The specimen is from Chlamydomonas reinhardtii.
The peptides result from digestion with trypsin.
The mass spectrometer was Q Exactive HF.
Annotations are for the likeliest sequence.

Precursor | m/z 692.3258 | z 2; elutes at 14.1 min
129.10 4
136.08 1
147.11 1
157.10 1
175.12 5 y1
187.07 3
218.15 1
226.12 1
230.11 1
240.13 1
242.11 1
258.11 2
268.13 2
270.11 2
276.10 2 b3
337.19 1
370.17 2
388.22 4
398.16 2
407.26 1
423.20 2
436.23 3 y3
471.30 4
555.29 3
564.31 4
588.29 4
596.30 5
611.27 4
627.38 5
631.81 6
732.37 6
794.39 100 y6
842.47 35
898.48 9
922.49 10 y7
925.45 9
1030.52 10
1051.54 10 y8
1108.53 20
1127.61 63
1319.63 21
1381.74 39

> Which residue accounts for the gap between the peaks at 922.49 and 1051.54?
The separation is 129.05, consistent with glutamate (E) at residue mass 129.04.

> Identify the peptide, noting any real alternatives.
#1 GAM(ox)GEKPFNNFR	0.99

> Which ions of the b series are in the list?
b3.

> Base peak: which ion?
m/z 794.39 is assigned as y6, that is, the last 6 residues (PFNNFR), charge 1+.

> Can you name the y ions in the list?
y1, y3, y6, y7 and y8.